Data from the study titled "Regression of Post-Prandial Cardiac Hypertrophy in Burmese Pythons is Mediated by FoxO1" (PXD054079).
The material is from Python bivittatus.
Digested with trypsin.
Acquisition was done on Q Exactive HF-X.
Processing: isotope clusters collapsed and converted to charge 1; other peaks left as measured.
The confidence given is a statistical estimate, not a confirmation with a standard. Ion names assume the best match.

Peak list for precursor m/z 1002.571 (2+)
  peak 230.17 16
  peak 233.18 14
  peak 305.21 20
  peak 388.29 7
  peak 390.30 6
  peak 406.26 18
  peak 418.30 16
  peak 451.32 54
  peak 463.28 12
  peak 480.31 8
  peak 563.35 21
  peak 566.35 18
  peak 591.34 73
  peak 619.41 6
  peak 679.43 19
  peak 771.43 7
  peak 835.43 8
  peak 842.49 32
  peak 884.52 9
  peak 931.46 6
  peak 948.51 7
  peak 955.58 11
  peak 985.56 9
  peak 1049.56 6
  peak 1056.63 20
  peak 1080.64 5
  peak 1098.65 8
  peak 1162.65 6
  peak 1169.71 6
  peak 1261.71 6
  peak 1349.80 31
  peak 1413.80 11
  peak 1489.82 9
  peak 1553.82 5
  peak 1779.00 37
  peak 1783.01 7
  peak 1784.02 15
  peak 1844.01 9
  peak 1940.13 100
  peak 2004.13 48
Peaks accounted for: 305.21 whole tag | 406.26 b1 | 451.32 y1 | 463.28 b2 | 563.35 a3 | 566.35 y2 | 591.34 b3 | 679.43 y3 | 771.43 y10++ | 835.43 b5 | 842.49 y4 | 884.52 b6-CH4SO | 948.51 b6 | 955.58 y5 | 985.56 b7-CH4SO | 1049.56 b7 | 1056.63 y6 | 1098.65 b8-CH4SO | 1162.65 b8 | 1169.71 y7 | 1261.71 b9-CH4SO | 1349.80 y9-CH4SO | 1413.80 y9 | 1489.82 b11-CH4SO | 1553.82 b11 | 2004.13 precursor
Peptide candidates:
1. (tmtpro)-TGQPM(ox)ITIYLDK(tmtpro) - 0.99
Calculated monoisotopic mass: 2003.1258 Da
Matched intensity: 65%
Bond coverage: 10 of 11
Protein: RNA-binding protein EWS (EWSR1, A0A9F2WFJ9)
Position in protein: 478-489
Observed mass: 2003.127 Da
Residues whose order the peaks leave open: P4-M5